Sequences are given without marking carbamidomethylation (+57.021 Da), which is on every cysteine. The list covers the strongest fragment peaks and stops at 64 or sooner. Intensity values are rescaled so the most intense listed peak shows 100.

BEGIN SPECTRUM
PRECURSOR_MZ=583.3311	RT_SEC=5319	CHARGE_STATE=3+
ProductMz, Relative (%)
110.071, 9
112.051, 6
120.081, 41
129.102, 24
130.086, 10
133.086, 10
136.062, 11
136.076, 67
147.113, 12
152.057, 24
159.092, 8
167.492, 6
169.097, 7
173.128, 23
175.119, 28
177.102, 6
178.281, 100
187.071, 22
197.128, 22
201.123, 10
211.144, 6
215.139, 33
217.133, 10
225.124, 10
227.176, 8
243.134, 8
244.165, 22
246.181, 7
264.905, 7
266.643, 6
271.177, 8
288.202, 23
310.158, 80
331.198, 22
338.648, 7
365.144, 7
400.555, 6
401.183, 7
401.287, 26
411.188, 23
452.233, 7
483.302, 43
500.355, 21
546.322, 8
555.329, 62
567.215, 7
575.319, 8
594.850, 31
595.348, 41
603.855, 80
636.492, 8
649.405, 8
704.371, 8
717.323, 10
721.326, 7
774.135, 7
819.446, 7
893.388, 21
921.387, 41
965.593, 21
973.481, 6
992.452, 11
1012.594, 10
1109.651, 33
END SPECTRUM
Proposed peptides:
* ELEGLPPGTK(bio)VIIR - 0.90
PTMs: biotinylation on K10
Elemental formula: C79H134N20O22S
Calculated monoisotopic mass: 1746.9702 Da
Precursor mass error: +0.7 ppm
Share of listed intensity explained: 35%
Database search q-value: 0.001
Order taken from the database: E1-L2, E3-L5, G8-K10
Fragment ions: y1 at 175.119; a2 at 215.139; b2-H2O at 225.124; b2 at 243.134; y2-NH3 at 271.177; y2 at 288.202; y3 at 401.287; b4-H2O at 411.188; y4 at 500.355; y8-H2O²⁺ at 546.322; y8²⁺ at 555.329; y9-H2O²⁺ at 594.850; y9-H2O²⁺ 13C at 595.348; y9²⁺ at 603.855; y7 at 1012.594; y8 at 1109.651

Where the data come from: In terms of species, the sample is from Mus musculus. Digestion enzyme: trypsin. Mass spectrometer: LTQ Orbitrap. Fragmentation method: HCD.